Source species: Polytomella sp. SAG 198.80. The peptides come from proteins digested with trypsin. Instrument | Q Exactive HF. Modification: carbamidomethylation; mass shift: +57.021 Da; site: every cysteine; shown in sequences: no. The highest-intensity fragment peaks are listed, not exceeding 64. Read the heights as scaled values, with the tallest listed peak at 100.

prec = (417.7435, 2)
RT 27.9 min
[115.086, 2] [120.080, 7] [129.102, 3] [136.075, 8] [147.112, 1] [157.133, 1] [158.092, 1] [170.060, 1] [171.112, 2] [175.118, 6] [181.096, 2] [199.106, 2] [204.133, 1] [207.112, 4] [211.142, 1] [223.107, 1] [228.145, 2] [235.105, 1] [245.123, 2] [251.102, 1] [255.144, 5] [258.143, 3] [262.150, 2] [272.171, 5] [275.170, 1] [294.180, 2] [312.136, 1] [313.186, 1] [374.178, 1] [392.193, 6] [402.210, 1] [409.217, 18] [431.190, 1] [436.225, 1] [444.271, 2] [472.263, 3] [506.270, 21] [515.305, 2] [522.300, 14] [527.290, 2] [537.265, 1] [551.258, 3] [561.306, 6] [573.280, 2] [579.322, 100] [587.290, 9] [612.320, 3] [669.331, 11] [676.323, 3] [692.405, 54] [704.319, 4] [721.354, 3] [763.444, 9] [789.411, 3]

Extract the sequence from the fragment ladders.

Converting the precursor at m/z 417.7435 (2+) to neutral mass gives 833.472 Da.

y ions in order from the C-terminus, measured from water plus a proton (19.018):
y1 175.118: +156.100 = R
y2 262.150: +87.032 = S
y3 409.217: +147.067 = F
y4 522.300: +113.083 = L/I
y5 579.322: +57.022 = G
y6 692.405: +113.083 = L/I
y7 763.444: +71.039 = A
Last y ion to whole peptide (MH+): 71.04 = A

With a calculated mass of 833.476 Da, AALGIFSR is the matched peptide. The masses do not tell L from I, so that choice is not read from the ladders.

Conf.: near certain
Fragment matches: 115.086 [a2]; 120.080 [imm(F)]; 158.092 [y1-NH3]; 171.112 [int(LG)]; 175.118 [y1]; 207.112 [int(FS-CO)]; 235.105 [int(FS)]; 245.123 [y2-NH3]; 262.150 [y2]; 313.186 [b4]; 392.193 [y3-NH3]; 409.217 [y3]; 522.300 [y4]; 579.322 [y5]; 692.405 [y6]; 763.444 [y7]